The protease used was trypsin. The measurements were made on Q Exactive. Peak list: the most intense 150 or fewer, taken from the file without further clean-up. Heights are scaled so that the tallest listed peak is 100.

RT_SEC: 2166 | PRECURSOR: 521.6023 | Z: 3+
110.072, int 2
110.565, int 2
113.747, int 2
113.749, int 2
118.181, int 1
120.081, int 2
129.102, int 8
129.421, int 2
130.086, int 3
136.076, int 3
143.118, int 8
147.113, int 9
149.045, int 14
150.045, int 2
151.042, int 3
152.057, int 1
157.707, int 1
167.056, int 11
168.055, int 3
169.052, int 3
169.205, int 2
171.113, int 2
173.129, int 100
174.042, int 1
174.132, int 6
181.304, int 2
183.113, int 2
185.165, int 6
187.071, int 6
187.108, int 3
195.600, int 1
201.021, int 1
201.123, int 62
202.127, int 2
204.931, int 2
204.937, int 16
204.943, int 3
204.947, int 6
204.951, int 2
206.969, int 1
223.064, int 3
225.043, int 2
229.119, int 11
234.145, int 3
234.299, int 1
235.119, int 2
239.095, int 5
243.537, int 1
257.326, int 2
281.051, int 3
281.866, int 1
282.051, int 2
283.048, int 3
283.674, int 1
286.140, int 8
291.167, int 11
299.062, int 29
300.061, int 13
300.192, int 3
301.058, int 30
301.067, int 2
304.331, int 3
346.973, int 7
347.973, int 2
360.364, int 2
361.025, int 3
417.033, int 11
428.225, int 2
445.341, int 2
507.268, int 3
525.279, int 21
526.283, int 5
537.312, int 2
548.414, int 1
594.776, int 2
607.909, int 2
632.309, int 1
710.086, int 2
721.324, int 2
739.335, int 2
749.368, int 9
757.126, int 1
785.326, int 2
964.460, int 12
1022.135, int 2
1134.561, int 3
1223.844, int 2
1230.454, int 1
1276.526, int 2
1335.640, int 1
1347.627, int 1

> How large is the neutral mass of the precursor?
The calculation (m/z − 1.00728) × 3 returns 1561.785 Da.

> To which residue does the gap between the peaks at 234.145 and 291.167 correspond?
The peaks are 57.022 apart, matching glycine (G) with residue mass 57.021.

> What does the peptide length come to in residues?
The peptide is 15 residues long.

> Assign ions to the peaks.
147.113 is y1; 234.145 is y2; 291.167 is y3; 428.225 is y4; 525.279 is y5; 749.368 is y7; 964.460 is y9; 1134.561 is y11; 632.309 is y12^2; 201.123 is b2; 300.192 is b3; 129.102 is y1-18; 130.086 is y1-17; 507.268 is y5-18; 183.113 is b2-18; 173.129 is a2; 143.118 is int. GL-28; 171.113 is int. GL; 187.071 is int. EG; 229.119 is int. VE; 235.119 is int. HP; 286.140 is int. VEG; 110.072 is imm H; 174.132 is a2 iso1; 202.127 is b2 iso1; 526.283 is y5 iso1

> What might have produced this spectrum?
SLVEGLSQSHPHGSK
Confidence: 0.99

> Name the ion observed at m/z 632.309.
For m/z 632.309, the assignment is y12^2: the last 12 residues (EGLSQSHPHGSK), charge 2+.

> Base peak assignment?
m/z: 173.129 | Ion: a2 | Description: the first 2 residues (SL), charge 1+, minus CO

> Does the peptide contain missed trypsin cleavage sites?
Count: 0.